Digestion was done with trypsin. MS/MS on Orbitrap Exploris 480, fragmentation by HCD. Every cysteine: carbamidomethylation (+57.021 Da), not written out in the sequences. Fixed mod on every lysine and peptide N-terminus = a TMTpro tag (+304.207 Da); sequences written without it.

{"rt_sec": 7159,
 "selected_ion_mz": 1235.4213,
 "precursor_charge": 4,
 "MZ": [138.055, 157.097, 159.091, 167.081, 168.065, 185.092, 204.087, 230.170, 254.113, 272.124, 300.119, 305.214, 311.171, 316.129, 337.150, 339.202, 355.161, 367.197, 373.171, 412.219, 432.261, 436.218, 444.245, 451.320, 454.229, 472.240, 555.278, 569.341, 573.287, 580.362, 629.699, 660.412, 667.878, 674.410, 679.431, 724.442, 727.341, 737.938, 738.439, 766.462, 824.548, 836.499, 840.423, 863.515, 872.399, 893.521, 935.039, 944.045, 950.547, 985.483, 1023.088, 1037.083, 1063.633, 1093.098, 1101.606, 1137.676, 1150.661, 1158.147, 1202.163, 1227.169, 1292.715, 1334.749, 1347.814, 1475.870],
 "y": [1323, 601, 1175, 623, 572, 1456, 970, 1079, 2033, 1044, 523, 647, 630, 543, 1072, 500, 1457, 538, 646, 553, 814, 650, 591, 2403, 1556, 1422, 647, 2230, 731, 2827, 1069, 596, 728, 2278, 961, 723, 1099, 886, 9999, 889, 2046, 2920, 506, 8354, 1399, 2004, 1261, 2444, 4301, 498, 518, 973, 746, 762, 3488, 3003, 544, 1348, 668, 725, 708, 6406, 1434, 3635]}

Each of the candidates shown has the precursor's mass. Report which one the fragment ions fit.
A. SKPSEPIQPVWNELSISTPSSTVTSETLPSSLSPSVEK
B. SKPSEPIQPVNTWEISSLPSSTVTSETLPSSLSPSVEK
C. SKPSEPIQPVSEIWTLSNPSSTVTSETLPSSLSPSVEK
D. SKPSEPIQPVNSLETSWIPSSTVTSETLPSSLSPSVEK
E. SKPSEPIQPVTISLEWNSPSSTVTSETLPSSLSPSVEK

SKPSEPIQPVNTWEISSLPSSTVTSETLPSSLSPSVEK, labeled B. Matched b and y ions per candidate: 19 for A, 24 for B, 19 for C, 20 for D and 19 for E.

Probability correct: 0.99
Peaks accounted for:
451.320: y1+ +K
580.362: y2+ +E
679.431: y3+ +V
766.462: y4+ +S
863.515: y5+ +P
432.261: y5++
950.547: y6+ +S
1063.633: y7+ +L
1150.661: y8+ +S
1334.749: y10+ +PS
667.878: y10++
824.548: b2+ +SK
1137.676: b5+ +PSE
569.341: b5++
1347.814: b7+ +PI
674.410: b7++
1475.870: b8+ +Q
738.439: b8++
836.499: b10++ +PV
893.521: b11++ +N
944.045: b12++ +T
1037.083: b13++ +W
1101.606: b14++ +E
1158.147: b15++ +I
935.039: b12-H2O++
1093.098: b14-NH3++
1292.715: b18-H2O++
157.097: int. PS-CO
167.081: int. PS-H2O
185.092: int. PS
254.113: int. PSS-H2O
272.124: int. PSS
311.171: int. PVN
316.129: int. WE
339.202: int. PIQ
373.171: int. PSST
412.219: int. PVNT
472.240: int. PSSTV
573.287: int. PSSTVT
727.341: int. PVNTWE
159.091: W immonium
305.214: tag ion